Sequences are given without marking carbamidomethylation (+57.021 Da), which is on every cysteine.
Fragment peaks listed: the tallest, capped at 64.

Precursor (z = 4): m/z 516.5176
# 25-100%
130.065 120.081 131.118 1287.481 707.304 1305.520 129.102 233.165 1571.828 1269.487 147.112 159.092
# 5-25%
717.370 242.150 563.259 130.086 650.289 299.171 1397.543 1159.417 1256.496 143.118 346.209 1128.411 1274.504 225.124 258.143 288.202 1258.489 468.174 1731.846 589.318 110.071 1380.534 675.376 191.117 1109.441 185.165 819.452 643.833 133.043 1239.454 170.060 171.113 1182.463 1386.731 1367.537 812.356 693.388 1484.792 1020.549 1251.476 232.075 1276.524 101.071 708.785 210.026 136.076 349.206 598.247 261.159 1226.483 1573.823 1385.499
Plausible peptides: {"LFACSVVHEGLHNHLTTK": 0.90}
PTMs: only the fixed ones; Formula: C91H143N27O26S; Calculated monoisotopic mass: 2062.0418 Da; Error: -0.3 ppm; Explained intensity: 26%; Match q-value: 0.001; Measured neutral mass: 2062.041 Da
What each peak is: 110.07: imm(H); 120.08: imm(F); 129.10: y1-H2O; 130.09: y1-NH3; 133.04: imm(C(cam)); 147.11: y1; 233.17: a2; 261.16: b2; 349.21: y3; 643.83: y11 2+; 1020.55: y9; 1484.79: y13; 1571.83: y14; 1731.85: y15

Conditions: Sample organism: Mus musculus. Recorded for this sample: material: testis; genotype: wild type; treatment: anti-DNALI1 immunoprecipitation; extract: anti-DNALI1 immunoprecipitate; method: Orbitrap Fusion HCD DDA. Protein digestion was performed with trypsin. Fragment peaks have been charge-reduced to 1+ wherever their charge could be determined.